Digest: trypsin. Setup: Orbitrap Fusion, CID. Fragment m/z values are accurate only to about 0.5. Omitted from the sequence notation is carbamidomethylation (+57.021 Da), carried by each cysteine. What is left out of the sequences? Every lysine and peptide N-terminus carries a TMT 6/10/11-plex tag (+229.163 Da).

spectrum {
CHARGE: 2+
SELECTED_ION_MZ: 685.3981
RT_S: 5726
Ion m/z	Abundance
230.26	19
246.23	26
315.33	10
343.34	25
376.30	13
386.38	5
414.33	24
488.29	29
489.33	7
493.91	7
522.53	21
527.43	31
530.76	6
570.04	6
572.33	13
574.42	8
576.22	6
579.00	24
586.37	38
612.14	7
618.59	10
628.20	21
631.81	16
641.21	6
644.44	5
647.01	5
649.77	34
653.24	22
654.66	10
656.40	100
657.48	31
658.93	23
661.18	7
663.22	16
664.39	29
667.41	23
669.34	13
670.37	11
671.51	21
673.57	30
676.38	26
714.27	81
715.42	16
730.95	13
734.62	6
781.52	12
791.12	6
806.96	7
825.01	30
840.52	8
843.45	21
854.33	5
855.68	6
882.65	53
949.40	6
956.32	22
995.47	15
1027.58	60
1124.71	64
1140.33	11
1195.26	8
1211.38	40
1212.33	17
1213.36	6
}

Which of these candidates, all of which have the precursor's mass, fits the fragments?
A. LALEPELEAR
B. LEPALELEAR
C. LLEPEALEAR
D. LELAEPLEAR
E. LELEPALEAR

A

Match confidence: 99%
Fragment ions: y2 = 246.23; y4 = 488.29; y6 = 714.27; y7 = 843.45; y9 = 1027.58; b1 = 343.34; b2 = 414.33; b3 = 527.43; b4 = 656.40; b6 = 882.65; b8 = 1124.71; a1 = 315.33; a2 = 386.38; prec-H2O²⁺ = 676.38; y4 isotope = 489.33; b4 isotope = 657.48; y6 isotope = 715.42